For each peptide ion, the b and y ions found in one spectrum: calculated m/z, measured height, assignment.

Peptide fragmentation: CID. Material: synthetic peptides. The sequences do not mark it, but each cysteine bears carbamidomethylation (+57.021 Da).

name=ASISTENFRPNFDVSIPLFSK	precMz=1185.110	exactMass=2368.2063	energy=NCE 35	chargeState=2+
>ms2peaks
mz: 381.213 | ab: 101 | assignment: y3
mz: 552.278 | ab: 10 | assignment: b10^2
mz: 589.283 | ab: 20 | assignment: b6
mz: 591.350 | ab: 949 | assignment: y5
mz: 609.299 | ab: 10 | assignment: b11^2
mz: 703.326 | ab: 20 | assignment: b7
mz: 704.434 | ab: 61 | assignment: y6
mz: 740.347 | ab: 20 | assignment: b13^2
mz: 789.881 | ab: 30 | assignment: b14^2
mz: 791.466 | ab: 101 | assignment: y7
mz: 833.397 | ab: 40 | assignment: b15^2
mz: 850.394 | ab: 30 | assignment: b8
mz: 890.535 | ab: 373 | assignment: y8
mz: 938.465 | ab: 20 | assignment: b17^2
mz: 955.494 | ab: 20 | assignment: y16^2
mz: 995.007 | ab: 20 | assignment: b18^2
mz: 1005.562 | ab: 71 | assignment: y9
mz: 1006.495 | ab: 272 | assignment: b9
mz: 1049.534 | ab: 61 | assignment: y18^2
mz: 1068.542 | ab: 20 | assignment: b19^2
mz: 1103.548 | ab: 61 | assignment: b10
mz: 1106.076 | ab: 40 | assignment: y19^2
mz: 1112.058 | ab: 20 | assignment: b20^2
mz: 1149.592 | ab: 61 | assignment: y20^2
mz: 1152.630 | ab: 61 | assignment: y10
mz: 1217.591 | ab: 40 | assignment: b11
mz: 1266.673 | ab: 20 | assignment: y11
mz: 1363.726 | ab: 131 | assignment: y12
mz: 1364.659 | ab: 141 | assignment: b12
mz: 1479.686 | ab: 474 | assignment: b13
mz: 1519.827 | ab: 61 | assignment: y13
mz: 1578.755 | ab: 131 | assignment: b14
mz: 1665.787 | ab: 71 | assignment: b15
mz: 1666.895 | ab: 71 | assignment: y14
mz: 1778.871 | ab: 999 | assignment: b16
mz: 1780.938 | ab: 363 | assignment: y15
mz: 1909.981 | ab: 10 | assignment: y16
mz: 1989.008 | ab: 71 | assignment: b18

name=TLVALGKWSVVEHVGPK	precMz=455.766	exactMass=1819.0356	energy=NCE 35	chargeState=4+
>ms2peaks
mz: 215.139 | ab: 70 | assignment: b2
mz: 383.216 | ab: 20 | assignment: y7^2
mz: 441.579 | ab: 30 | assignment: y12^3
mz: 479.273 | ab: 40 | assignment: y13^3
mz: 502.952 | ab: 130 | assignment: y14^3
mz: 535.975 | ab: 999 | assignment: y15^3
mz: 569.306 | ab: 10 | assignment: y10^2
mz: 573.670 | ab: 40 | assignment: y16^3
mz: 661.864 | ab: 20 | assignment: y12^2
mz: 666.357 | ab: 10 | assignment: y6
mz: 718.406 | ab: 40 | assignment: y13^2
mz: 753.925 | ab: 20 | assignment: y14^2

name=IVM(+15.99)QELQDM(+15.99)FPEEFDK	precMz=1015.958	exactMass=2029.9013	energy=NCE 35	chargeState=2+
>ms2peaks
mz: 360.195 | ab: 30 | assignment: b3
mz: 409.208 | ab: 110 | assignment: y3
mz: 488.254 | ab: 30 | assignment: b4
mz: 538.251 | ab: 80 | assignment: y4
mz: 617.296 | ab: 150 | assignment: b5
mz: 667.293 | ab: 40 | assignment: y5
mz: 730.380 | ab: 170 | assignment: b6
mz: 764.346 | ab: 999 | assignment: y6
mz: 836.364 | ab: 10 | assignment: y13^2
mz: 858.439 | ab: 180 | assignment: b7
mz: 909.882 | ab: 430 | assignment: y14^2
mz: 911.415 | ab: 280 | assignment: y7
mz: 959.416 | ab: 50 | assignment: y15^2
mz: 973.466 | ab: 100 | assignment: b8
mz: 1058.450 | ab: 160 | assignment: y8
mz: 1120.501 | ab: 170 | assignment: b9
mz: 1173.477 | ab: 410 | assignment: y9
mz: 1267.570 | ab: 539 | assignment: b10
mz: 1301.535 | ab: 250 | assignment: y10
mz: 1364.622 | ab: 10 | assignment: b11
mz: 1414.620 | ab: 230 | assignment: y11
mz: 1493.665 | ab: 70 | assignment: b12
mz: 1543.662 | ab: 70 | assignment: y12
mz: 1622.708 | ab: 90 | assignment: b13
mz: 1671.721 | ab: 50 | assignment: y13
mz: 1769.776 | ab: 70 | assignment: b14
mz: 1884.803 | ab: 40 | assignment: b15

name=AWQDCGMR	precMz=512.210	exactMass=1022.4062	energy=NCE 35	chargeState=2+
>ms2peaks
mz: 175.119 | ab: 40 | assignment: y1
mz: 258.124 | ab: 460 | assignment: b2
mz: 306.159 | ab: 20 | assignment: y2
mz: 363.181 | ab: 70 | assignment: y3
mz: 383.652 | ab: 160 | assignment: y6^2
mz: 386.182 | ab: 80 | assignment: b3
mz: 476.692 | ab: 110 | assignment: y7^2
mz: 501.209 | ab: 60 | assignment: b4
mz: 523.212 | ab: 120 | assignment: y4
mz: 638.238 | ab: 450 | assignment: y5
mz: 661.240 | ab: 40 | assignment: b5
mz: 718.261 | ab: 10 | assignment: b6
mz: 766.297 | ab: 999 | assignment: y6
mz: 849.302 | ab: 60 | assignment: b7

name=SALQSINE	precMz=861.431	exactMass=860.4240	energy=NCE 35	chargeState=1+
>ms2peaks
mz: 262.103 | ab: 45 | assignment: y2
mz: 272.160 | ab: 79 | assignment: b3
mz: 375.187 | ab: 11 | assignment: y3
mz: 400.219 | ab: 168 | assignment: b4
mz: 462.219 | ab: 168 | assignment: y4
mz: 487.251 | ab: 213 | assignment: b5
mz: 590.278 | ab: 292 | assignment: y5
mz: 600.335 | ab: 999 | assignment: b6
mz: 703.362 | ab: 393 | assignment: y6
mz: 714.378 | ab: 528 | assignment: b7

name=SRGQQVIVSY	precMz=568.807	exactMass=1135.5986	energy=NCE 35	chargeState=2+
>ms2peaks
mz: 182.081 | ab: 130 | assignment: y1
mz: 269.113 | ab: 669 | assignment: y2
mz: 328.677 | ab: 20 | assignment: b6^2
mz: 368.182 | ab: 260 | assignment: y3
mz: 385.219 | ab: 100 | assignment: b7^2
mz: 429.220 | ab: 150 | assignment: b4
mz: 434.754 | ab: 320 | assignment: b8^2
mz: 478.270 | ab: 609 | assignment: b9^2
mz: 481.266 | ab: 120 | assignment: y4
mz: 557.279 | ab: 40 | assignment: b5
mz: 580.334 | ab: 20 | assignment: y5
mz: 656.347 | ab: 220 | assignment: b6
mz: 708.393 | ab: 10 | assignment: y6
mz: 769.432 | ab: 599 | assignment: b7
mz: 868.500 | ab: 999 | assignment: b8
mz: 893.473 | ab: 10 | assignment: y8
mz: 955.532 | ab: 100 | assignment: b9

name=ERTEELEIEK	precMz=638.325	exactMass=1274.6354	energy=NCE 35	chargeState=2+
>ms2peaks
mz: 276.155 | ab: 170 | assignment: y2
mz: 286.151 | ab: 40 | assignment: b2
mz: 379.688 | ab: 10 | assignment: b6^2
mz: 387.199 | ab: 20 | assignment: b3
mz: 389.239 | ab: 280 | assignment: y3
mz: 444.209 | ab: 40 | assignment: b7^2
mz: 500.751 | ab: 90 | assignment: b8^2
mz: 516.241 | ab: 130 | assignment: b4
mz: 518.282 | ab: 90 | assignment: y4
mz: 565.272 | ab: 70 | assignment: b9^2
mz: 573.804 | ab: 929 | assignment: y9^2
mz: 631.366 | ab: 50 | assignment: y5
mz: 645.284 | ab: 240 | assignment: b5
mz: 758.368 | ab: 250 | assignment: b6
mz: 760.409 | ab: 130 | assignment: y6
mz: 887.411 | ab: 999 | assignment: b7
mz: 889.451 | ab: 50 | assignment: y7
mz: 990.499 | ab: 130 | assignment: y8
mz: 1000.495 | ab: 699 | assignment: b8
mz: 1129.537 | ab: 679 | assignment: b9
mz: 1146.600 | ab: 20 | assignment: y9

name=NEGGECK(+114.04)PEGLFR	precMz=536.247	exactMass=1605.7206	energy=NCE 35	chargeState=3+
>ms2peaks
mz: 175.119 | ab: 10 | assignment: y1
mz: 244.093 | ab: 90 | assignment: b2
mz: 301.114 | ab: 20 | assignment: b3
mz: 322.187 | ab: 30 | assignment: y2
mz: 358.136 | ab: 20 | assignment: b4
mz: 359.698 | ab: 280 | assignment: y6^2
mz: 435.271 | ab: 20 | assignment: y3
mz: 445.177 | ab: 90 | assignment: b7^2
mz: 480.767 | ab: 60 | assignment: y7^2
mz: 487.178 | ab: 350 | assignment: b5
mz: 492.293 | ab: 140 | assignment: y4
mz: 493.703 | ab: 50 | assignment: b8^2
mz: 558.225 | ab: 10 | assignment: b9^2
mz: 560.782 | ab: 40 | assignment: y8^2
mz: 586.735 | ab: 20 | assignment: b10^2
mz: 621.336 | ab: 30 | assignment: y5
mz: 625.303 | ab: 60 | assignment: y9^2
mz: 643.278 | ab: 20 | assignment: b11^2
mz: 647.209 | ab: 40 | assignment: b6
mz: 653.814 | ab: 110 | assignment: y10^2
mz: 682.325 | ab: 999 | assignment: y11^2
mz: 716.812 | ab: 30 | assignment: b12^2
mz: 718.388 | ab: 240 | assignment: y6
mz: 746.846 | ab: 50 | assignment: y12^2
mz: 889.347 | ab: 40 | assignment: b7

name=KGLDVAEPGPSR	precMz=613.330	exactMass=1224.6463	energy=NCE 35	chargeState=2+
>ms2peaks
mz: 299.208 | ab: 40 | assignment: b3
mz: 357.182 | ab: 20 | assignment: y7^2
mz: 359.204 | ab: 10 | assignment: y3
mz: 414.235 | ab: 170 | assignment: b4
mz: 416.225 | ab: 20 | assignment: y4
mz: 513.303 | ab: 999 | assignment: b5
mz: 520.772 | ab: 60 | assignment: y10^2
mz: 526.275 | ab: 10 | assignment: b11^2
mz: 549.283 | ab: 20 | assignment: y11^2
mz: 584.340 | ab: 70 | assignment: b6
mz: 642.321 | ab: 130 | assignment: y6
mz: 713.383 | ab: 789 | assignment: b7
mz: 812.426 | ab: 340 | assignment: y8
mz: 867.457 | ab: 10 | assignment: b9
mz: 927.453 | ab: 140 | assignment: y9
mz: 1040.537 | ab: 60 | assignment: y10
mz: 1051.542 | ab: 20 | assignment: b11
mz: 1097.559 | ab: 270 | assignment: y11

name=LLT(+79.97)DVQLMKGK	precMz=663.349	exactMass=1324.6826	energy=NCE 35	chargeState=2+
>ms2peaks
mz: 204.134 | ab: 250 | assignment: y2
mz: 227.175 | ab: 230 | assignment: b2
mz: 288.681 | ab: 70 | assignment: y5^2
mz: 332.229 | ab: 719 | assignment: y3
mz: 352.710 | ab: 50 | assignment: y6^2
mz: 402.244 | ab: 360 | assignment: y7^2
mz: 408.189 | ab: 450 | assignment: b3
mz: 459.758 | ab: 180 | assignment: y8^2
mz: 463.270 | ab: 779 | assignment: y4
mz: 523.216 | ab: 480 | assignment: b4
mz: 550.265 | ab: 390 | assignment: y9^2
mz: 561.785 | ab: 140 | assignment: b9^2
mz: 576.354 | ab: 789 | assignment: y5
mz: 590.296 | ab: 130 | assignment: b10^2
mz: 606.807 | ab: 90 | assignment: y10^2
mz: 622.285 | ab: 450 | assignment: b5
mz: 704.412 | ab: 619 | assignment: y6
mz: 750.343 | ab: 270 | assignment: b6
mz: 803.481 | ab: 659 | assignment: y7
mz: 863.427 | ab: 80 | assignment: b7
mz: 918.508 | ab: 999 | assignment: y8
mz: 994.468 | ab: 390 | assignment: b8
mz: 1099.522 | ab: 300 | assignment: y9
mz: 1122.563 | ab: 160 | assignment: b9
mz: 1179.584 | ab: 150 | assignment: b10

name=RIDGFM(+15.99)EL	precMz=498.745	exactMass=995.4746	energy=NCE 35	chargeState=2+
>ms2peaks
mz: 261.145 | ab: 150 | assignment: y2
mz: 270.192 | ab: 100 | assignment: b2
mz: 368.676 | ab: 250 | assignment: b6^2
mz: 385.219 | ab: 240 | assignment: b3
mz: 408.180 | ab: 160 | assignment: y3
mz: 433.197 | ab: 999 | assignment: b7^2
mz: 442.241 | ab: 130 | assignment: b4
mz: 555.248 | ab: 20 | assignment: y4
mz: 589.309 | ab: 280 | assignment: b5
mz: 612.270 | ab: 30 | assignment: y5
mz: 727.297 | ab: 50 | assignment: y6
mz: 736.345 | ab: 659 | assignment: b6
mz: 840.381 | ab: 20 | assignment: y7
mz: 865.387 | ab: 609 | assignment: b7

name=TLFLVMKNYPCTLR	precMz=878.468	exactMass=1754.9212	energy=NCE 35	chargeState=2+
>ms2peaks
mz: 288.203 | ab: 20 | assignment: y2
mz: 362.207 | ab: 190 | assignment: b3
mz: 389.251 | ab: 30 | assignment: y3
mz: 462.224 | ab: 20 | assignment: y7^2
mz: 474.273 | ab: 20 | assignment: b8^2
mz: 475.292 | ab: 160 | assignment: b4
mz: 526.271 | ab: 20 | assignment: y8^2
mz: 549.281 | ab: 40 | assignment: y4
mz: 555.804 | ab: 20 | assignment: b9^2
mz: 574.360 | ab: 210 | assignment: b5
mz: 591.792 | ab: 50 | assignment: y9^2
mz: 604.331 | ab: 30 | assignment: b10^2
mz: 641.326 | ab: 100 | assignment: y10^2
mz: 646.334 | ab: 699 | assignment: y5
mz: 684.346 | ab: 10 | assignment: b11^2
mz: 697.868 | ab: 160 | assignment: y11^2
mz: 705.400 | ab: 120 | assignment: b6
mz: 734.870 | ab: 140 | assignment: b12^2
mz: 771.402 | ab: 380 | assignment: y12^2
mz: 791.412 | ab: 50 | assignment: b13^2
mz: 809.397 | ab: 480 | assignment: y6
mz: 827.944 | ab: 40 | assignment: y13^2
mz: 833.495 | ab: 170 | assignment: b7
mz: 923.440 | ab: 999 | assignment: y7
mz: 947.538 | ab: 150 | assignment: b8
mz: 1051.535 | ab: 599 | assignment: y8
mz: 1110.602 | ab: 210 | assignment: b9
mz: 1182.576 | ab: 859 | assignment: y9
mz: 1281.644 | ab: 250 | assignment: y10
mz: 1367.685 | ab: 10 | assignment: b11
mz: 1394.728 | ab: 70 | assignment: y11
mz: 1468.733 | ab: 20 | assignment: b12
mz: 1541.797 | ab: 40 | assignment: y12
mz: 1581.817 | ab: 30 | assignment: b13

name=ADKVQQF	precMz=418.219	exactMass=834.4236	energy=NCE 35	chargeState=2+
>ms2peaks
mz: 166.086 | ab: 652 | assignment: y1
mz: 187.071 | ab: 174 | assignment: b2
mz: 294.145 | ab: 500 | assignment: y2
mz: 315.166 | ab: 109 | assignment: b3
mz: 335.680 | ab: 391 | assignment: b6^2
mz: 382.701 | ab: 65 | assignment: y6^2
mz: 414.235 | ab: 65 | assignment: b4
mz: 521.272 | ab: 195 | assignment: y4
mz: 542.293 | ab: 608 | assignment: b5
mz: 649.367 | ab: 326 | assignment: y5
mz: 670.352 | ab: 999 | assignment: b6
mz: 764.394 | ab: 43 | assignment: y6